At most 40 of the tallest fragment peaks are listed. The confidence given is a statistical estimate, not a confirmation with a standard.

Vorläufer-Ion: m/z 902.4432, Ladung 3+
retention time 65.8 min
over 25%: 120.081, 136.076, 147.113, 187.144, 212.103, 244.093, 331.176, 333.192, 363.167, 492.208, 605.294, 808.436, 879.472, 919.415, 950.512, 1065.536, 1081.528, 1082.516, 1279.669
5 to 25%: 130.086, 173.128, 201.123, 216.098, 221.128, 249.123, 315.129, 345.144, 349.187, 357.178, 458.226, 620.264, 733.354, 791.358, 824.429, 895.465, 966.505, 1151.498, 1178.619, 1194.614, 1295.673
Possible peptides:
* FTNEIGEQYSIQTLDAATNFIW[Oxidation]K - about even
Measured neutral mass: 2704.308 Da
Interpreted peaks: imm F at 120.08, y1-NH3 at 130.09, imm Y at 136.08, y1 at 147.11, internal-SI-CO at 173.13, internal-SI at 201.12, internal-TN at 216.10, a2 at 221.13, internal-NE at 244.09, b2 at 249.12, internal-GEQ at 315.13, y2-H2O at 331.18, y2 at 349.19, internal-NEI at 357.18, b3 at 363.17, internal-TNEI at 458.23, b4 at 492.21, b5 at 605.29, b7 at 791.36, y6 at 824.43, y7 at 895.47, b8 at 919.42, y8 at 966.51, y9 at 1081.53, b10-H2O at 1151.50, y10 at 1194.61, y11 at 1295.67

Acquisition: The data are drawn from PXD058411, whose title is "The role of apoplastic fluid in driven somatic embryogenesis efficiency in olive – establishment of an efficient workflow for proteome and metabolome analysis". Species sampled: Olea europaea subsp. europaea. Conditioned medium centrifuged, filtered (0.45/0.22 µm), lyophilized, TCA/acetone precipitated (or loaded directly), S-Trap trypsin digestion, C18 StageTip cleanup; nanoLC on 50 cm C18, 90 min gradient, Orbitrap Exploris 240 positive DDA top20 HCD. Recorded for this sample: strain: cultivar Galega vulgar, embryogenic line; material: conditioned culture medium (secretome). Proteolysis: trypsin. MS used: Orbitrap Exploris 240.